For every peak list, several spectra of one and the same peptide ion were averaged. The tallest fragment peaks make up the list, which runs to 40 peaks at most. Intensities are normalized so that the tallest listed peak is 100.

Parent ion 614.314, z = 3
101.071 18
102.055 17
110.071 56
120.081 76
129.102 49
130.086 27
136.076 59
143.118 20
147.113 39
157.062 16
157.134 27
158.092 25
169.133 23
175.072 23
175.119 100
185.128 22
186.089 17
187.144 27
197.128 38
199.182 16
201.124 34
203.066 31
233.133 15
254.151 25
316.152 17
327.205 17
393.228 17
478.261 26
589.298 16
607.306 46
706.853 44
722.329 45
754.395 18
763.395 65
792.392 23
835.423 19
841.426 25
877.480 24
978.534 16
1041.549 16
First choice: SDILNAVGITLDETTTR with a sodium ion in place of a proton (+21.982 Da); the site is not settled, high, 90%
Protein's organism: Escherichia coli
Annotation: imm. E at 102.055, y1-NH3 at 158.092, a2 at 175.072, y1 at 175.119, b2 at 203.066, b3 at 316.152, y4 at 478.261, y5-H2O at 589.298, y5 at 607.306, y13++ at 706.853, y14-H2O++ at 754.395, y14++ at 763.395

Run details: Species of origin: Escherichia coli. Which fragmentation method? HCD.